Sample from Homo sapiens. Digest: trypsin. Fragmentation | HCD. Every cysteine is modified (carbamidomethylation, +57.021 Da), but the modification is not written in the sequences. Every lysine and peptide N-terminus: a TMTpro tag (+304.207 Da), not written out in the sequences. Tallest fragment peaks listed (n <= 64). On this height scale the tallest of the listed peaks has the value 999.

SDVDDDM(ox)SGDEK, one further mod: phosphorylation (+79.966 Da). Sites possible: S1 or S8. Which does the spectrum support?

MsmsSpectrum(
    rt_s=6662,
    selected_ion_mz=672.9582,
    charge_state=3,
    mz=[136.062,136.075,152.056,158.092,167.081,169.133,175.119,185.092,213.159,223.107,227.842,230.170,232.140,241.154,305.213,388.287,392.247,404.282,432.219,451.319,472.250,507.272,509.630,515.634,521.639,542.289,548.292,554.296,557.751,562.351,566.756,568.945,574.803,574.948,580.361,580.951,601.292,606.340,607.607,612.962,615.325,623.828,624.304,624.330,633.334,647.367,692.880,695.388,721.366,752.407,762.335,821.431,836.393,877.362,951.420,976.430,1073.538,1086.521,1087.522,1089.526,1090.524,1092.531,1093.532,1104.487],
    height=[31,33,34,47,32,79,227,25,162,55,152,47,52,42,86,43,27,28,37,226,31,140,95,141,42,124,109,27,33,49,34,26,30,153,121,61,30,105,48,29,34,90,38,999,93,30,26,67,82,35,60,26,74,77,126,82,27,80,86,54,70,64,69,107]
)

So it is S8: SDVDDDM(ox)S(ph)GDEK. b2 at 507.272, b3 at 606.340 and b6 at 951.420 can be matched with the modification on S8, but not with it on S1.

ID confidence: 99%
Interpreted peaks:
451.319 → y1
507.272 → b2
951.420 → b6
580.361 → y2
606.340 → b3
305.213 → cleaved tag
721.366 → b4
836.393 → b5
695.388 → y3
562.351 → y2-H2O
752.407 → y4
392.247 → b1
821.431 → y5-H3PO4